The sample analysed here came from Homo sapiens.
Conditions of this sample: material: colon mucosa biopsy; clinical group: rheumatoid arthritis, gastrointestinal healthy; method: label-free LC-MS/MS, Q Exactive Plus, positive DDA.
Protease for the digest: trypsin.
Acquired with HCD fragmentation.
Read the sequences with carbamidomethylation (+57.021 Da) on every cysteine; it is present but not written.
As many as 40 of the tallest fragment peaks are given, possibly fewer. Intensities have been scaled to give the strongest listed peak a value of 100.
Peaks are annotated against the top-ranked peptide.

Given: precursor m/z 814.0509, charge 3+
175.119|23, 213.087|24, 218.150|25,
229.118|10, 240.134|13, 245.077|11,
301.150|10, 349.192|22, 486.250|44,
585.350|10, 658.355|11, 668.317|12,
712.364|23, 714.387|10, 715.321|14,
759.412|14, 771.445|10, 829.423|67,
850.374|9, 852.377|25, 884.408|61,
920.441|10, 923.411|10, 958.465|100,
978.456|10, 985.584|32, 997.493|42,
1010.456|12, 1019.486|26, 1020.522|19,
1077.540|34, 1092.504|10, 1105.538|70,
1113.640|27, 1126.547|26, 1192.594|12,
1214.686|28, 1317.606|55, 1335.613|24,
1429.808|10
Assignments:
218.150  y2 +AK
349.192  y3 +M
486.250  y4 +H
715.321  y6 +NN(deam)
852.377  y7 +H
923.411  y8 +A
1010.456  y9 +S
1335.613  y12 +PDL
668.317  y12++
585.350  b5
714.387  b6 +E
829.423  b7 +D
958.465  b8 +E
1105.538  b9 +F
1317.606  b11 +PD
920.441  b16++
1077.540  a9
213.087  internal PD
229.118  internal DL
245.077  internal ED
Sequences that fit: {"LRFPAEDEFPDLSAHNN(deam)HMAK": "85%", "LRFPAEDEFPDLSAHN(deam)NHMAK": "10%"}
Positional isomers that this scan does not fully resolve.
Modifications: deamidation on N17; Precursor error: +1.3 ppm; Cleavages seen: 14 of 20